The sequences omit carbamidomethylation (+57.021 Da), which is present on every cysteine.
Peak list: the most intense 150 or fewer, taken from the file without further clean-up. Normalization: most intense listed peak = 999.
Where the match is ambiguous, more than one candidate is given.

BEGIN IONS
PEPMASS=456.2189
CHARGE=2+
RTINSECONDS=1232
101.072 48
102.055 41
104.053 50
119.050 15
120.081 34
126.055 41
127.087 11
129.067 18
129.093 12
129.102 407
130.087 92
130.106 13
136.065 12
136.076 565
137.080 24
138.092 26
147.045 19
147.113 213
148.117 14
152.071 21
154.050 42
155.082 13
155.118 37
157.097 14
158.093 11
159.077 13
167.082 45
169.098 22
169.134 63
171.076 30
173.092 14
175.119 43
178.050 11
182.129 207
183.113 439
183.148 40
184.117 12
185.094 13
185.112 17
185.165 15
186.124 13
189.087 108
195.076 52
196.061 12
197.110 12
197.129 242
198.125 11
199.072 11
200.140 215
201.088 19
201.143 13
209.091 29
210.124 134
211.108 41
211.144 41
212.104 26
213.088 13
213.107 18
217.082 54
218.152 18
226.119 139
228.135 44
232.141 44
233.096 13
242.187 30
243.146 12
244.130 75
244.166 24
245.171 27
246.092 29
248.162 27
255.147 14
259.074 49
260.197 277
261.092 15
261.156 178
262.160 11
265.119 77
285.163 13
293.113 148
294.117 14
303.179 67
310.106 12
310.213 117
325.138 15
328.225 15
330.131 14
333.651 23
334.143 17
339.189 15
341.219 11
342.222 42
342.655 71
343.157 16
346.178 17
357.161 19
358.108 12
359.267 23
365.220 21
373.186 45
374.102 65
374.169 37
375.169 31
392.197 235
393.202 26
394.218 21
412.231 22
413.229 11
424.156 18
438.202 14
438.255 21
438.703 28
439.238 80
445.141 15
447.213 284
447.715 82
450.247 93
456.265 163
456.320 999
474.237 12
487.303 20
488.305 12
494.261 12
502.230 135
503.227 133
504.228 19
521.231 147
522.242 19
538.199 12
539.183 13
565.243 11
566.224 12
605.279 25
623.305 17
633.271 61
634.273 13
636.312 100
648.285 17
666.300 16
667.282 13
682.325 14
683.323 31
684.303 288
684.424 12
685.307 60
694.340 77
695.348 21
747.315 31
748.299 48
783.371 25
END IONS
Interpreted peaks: 101.072 [a1], 102.055 [immonium E], 104.053 [immonium M], 129.102 [y1-H2O], 130.087 [y1-NH3], 130.106 [y1-H2O isotope], 136.076 [immonium Y], 137.080 [immonium Y isotope], 147.113 [y1], 148.117 [y1 isotope], 200.140 [a2], 201.143 [a2 isotope], 210.124 [b2-H2O], 211.108 [b2-NH3], 228.135 [b2], 233.096 [internal EM-CO], 243.146 [y2-H2O], 244.130 [y2-NH3], 246.092 [internal MN], 261.092 [internal EM], 261.156 [y2], 262.160 [y2 isotope], 265.119 [internal YE-CO], 293.113 [internal YE], 294.117 [internal YE isotope], 333.651 [y5-H2O++], 334.143 [y5-NH3++], 342.655 [y5++], 343.157 [y5++ isotope], 373.186 [b3-H2O], 374.169 [b3-NH3], 392.197 [y3], 393.202 [y3 isotope], 424.156 [internal YEM], 447.213 [p-H2O++], 447.715 [p-H2O++ isotope], 502.230 [b4-H2O], 503.227 [y4-H2O], 504.228 [y4-H2O isotope], 538.199 [internal YEMN], 633.271 [b5-H2O], 634.273 [b5-H2O isotope], 667.282 [y5-NH3], 684.303 [y5], 685.307 [y5 isotope], 747.315 [b6-H2O], 748.299 [b6-NH3], 783.371 [y6]
Proposed sequence: QVYEMNK
Confidence in the match: high
Mods: none
Molecular formula: C39H62N10O13S
Mass error: +1.5 ppm
Backbone bonds with an ion: 5 of 6
From protein: Uncharacterized protein (AXG93_1838s1170, A0A176WFB2)
Position in protein: 177-183
Observed mass: 910.423 Da
Residues whose order the peaks leave open: Y3-E4

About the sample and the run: Biological source: Marchantia polymorpha. Sample details: run type: fraction series; material: thallus with rhizoids; pooled conditions: Tak-1, Tak-2, Mpfer-1, Mpmri-1; extract: strong cation exchange fractionation; fraction: SCX fraction 5. Proteins were digested with trypsin. Instrument used: Q Exactive Plus. Fragmentation used: HCD.